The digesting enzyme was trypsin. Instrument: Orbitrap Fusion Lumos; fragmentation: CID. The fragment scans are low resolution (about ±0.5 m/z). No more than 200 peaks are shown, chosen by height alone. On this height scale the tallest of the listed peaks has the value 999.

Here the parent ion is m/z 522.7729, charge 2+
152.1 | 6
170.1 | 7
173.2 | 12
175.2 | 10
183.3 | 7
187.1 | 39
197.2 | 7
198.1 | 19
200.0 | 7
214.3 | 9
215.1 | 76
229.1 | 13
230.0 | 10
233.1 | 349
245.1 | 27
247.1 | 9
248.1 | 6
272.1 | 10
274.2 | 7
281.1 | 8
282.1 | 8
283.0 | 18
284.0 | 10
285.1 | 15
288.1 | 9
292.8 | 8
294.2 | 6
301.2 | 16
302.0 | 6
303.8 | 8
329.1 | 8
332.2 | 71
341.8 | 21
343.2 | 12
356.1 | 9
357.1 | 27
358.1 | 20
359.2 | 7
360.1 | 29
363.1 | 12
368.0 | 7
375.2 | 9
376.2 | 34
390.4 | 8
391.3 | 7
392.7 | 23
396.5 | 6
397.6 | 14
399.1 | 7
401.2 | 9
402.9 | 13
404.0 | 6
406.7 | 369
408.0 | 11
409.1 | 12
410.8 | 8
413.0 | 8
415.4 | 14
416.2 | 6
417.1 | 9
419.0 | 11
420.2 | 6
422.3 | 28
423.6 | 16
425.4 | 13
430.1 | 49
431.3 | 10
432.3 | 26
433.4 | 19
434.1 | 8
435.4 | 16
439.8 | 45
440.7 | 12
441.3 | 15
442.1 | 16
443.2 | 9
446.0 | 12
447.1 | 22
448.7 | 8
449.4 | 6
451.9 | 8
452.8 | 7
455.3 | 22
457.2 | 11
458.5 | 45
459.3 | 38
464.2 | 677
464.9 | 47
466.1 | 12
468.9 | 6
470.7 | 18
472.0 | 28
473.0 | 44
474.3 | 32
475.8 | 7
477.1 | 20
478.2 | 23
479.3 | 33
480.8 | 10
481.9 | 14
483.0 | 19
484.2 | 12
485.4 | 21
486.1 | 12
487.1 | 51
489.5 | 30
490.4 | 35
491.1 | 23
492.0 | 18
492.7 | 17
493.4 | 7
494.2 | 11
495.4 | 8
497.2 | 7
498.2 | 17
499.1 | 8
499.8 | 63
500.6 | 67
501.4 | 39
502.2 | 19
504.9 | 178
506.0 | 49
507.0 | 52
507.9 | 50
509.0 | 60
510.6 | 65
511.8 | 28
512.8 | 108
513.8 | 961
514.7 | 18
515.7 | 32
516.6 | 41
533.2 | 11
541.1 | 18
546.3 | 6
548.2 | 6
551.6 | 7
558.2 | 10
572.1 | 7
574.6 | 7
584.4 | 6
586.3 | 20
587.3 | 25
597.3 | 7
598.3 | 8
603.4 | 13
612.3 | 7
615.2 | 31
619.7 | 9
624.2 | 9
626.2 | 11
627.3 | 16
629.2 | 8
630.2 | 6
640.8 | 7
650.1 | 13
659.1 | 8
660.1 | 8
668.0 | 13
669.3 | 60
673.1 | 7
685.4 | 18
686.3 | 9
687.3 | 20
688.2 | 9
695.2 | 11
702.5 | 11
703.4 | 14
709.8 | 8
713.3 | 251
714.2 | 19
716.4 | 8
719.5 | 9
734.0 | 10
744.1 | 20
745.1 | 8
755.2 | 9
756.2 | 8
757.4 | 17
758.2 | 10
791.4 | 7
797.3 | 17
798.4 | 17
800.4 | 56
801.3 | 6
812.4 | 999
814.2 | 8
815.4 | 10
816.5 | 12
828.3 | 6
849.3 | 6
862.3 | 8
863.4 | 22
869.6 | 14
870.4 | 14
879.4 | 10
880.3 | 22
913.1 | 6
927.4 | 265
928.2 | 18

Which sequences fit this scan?
(+229.16)-AEGPEVDV (98%)

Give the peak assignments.
y2 = 233.1, y3 = 332.2, y6 = 615.2, b5 = 713.3, b6 = 812.4, b7 = 927.4, y2-H2O = 215.1, prec-H2O++ = 513.8, b5 iso1 = 714.2, b7 iso1 = 928.2